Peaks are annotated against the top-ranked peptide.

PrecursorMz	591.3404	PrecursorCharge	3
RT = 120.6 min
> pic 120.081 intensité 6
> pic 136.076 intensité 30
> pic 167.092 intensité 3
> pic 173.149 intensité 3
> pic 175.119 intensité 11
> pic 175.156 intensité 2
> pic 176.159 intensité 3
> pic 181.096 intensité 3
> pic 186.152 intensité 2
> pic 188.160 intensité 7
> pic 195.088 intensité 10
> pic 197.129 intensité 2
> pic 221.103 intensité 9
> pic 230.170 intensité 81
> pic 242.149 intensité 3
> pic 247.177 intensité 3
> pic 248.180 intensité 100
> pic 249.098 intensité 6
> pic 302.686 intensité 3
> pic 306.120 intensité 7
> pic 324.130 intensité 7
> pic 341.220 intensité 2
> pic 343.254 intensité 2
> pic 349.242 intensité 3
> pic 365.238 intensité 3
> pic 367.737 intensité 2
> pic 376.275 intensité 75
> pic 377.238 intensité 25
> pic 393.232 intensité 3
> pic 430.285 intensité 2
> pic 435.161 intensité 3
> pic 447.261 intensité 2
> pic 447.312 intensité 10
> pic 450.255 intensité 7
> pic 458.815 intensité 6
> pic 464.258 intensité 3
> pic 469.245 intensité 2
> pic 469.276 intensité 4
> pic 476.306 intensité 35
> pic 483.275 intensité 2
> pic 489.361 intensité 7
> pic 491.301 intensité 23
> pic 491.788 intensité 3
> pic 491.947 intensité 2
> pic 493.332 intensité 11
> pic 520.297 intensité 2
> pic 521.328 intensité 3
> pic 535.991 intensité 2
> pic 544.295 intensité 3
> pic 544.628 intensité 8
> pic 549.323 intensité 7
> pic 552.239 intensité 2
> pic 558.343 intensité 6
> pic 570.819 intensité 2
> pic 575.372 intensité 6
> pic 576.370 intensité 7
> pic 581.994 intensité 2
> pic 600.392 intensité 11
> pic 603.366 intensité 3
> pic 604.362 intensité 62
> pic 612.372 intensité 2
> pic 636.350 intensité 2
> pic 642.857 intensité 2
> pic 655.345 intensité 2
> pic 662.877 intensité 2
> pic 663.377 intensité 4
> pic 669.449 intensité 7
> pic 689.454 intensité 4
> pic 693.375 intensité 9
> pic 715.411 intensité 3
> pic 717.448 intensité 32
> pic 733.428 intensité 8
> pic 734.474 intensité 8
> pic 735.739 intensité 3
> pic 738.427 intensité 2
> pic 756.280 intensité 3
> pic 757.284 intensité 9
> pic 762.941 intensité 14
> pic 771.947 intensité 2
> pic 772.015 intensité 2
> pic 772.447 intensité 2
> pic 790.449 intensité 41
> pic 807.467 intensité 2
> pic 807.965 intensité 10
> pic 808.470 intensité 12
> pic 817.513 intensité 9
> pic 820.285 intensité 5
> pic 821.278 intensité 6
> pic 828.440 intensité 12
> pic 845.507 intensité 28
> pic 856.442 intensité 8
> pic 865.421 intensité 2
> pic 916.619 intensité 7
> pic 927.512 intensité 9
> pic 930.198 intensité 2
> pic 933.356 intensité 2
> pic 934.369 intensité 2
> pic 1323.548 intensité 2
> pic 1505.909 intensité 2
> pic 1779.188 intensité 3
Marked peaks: 376.275 -> y1 +K(+229.16), 491.301 -> y2 +D, 733.428 -> y4 +EI, 790.449 -> y5 +G, 927.512 -> y6 +H, 464.258 -> y6^2, 377.238 -> b1 +(+229.16)-F, 476.306 -> b2 +V, 604.362 -> b3 +Q, 717.448 -> b4 +L, 845.507 -> b5 +Q, 491.788 -> b6^2 +H, 520.297 -> b7^2 +G, 715.411 -> y4-H2O, 772.447 -> y5-H2O, 483.275 -> b6-NH3^2, 349.242 -> a1, 576.370 -> a3, 689.454 -> a4, 817.513 -> a5, 306.120 -> HGE-H2O internal, 324.130 -> HGE internal, 341.220 -> VQL internal, 469.276 -> VQLQ internal, 120.081 -> Imm-F, 230.170 -> whole tag
Proposed sequence: (+229.16)-FVQLQHGEIDK(+229.16)
Chance of being right: 99%
Alternatives: nothing close
Elemental formula: C75[13C]8H132N18[15N]2O22 | Calculated mass: 1771.0034 Da | Species: Homo sapiens | Measured neutral mass: 1770.999 Da

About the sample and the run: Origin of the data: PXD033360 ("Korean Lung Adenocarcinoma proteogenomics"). In terms of species, the sample is from Homo sapiens. Conditions of this sample: material: lung tissue; clinical group: never-smoker lung adenocarcinoma without EGFR or ALK alteration; extract: tryptic peptides, high-pH reversed-phase fraction, global proteome; fraction: 6. The peptides result from digestion with trypsin. The instrument was Q Exactive, and the fragmentation method was HCD.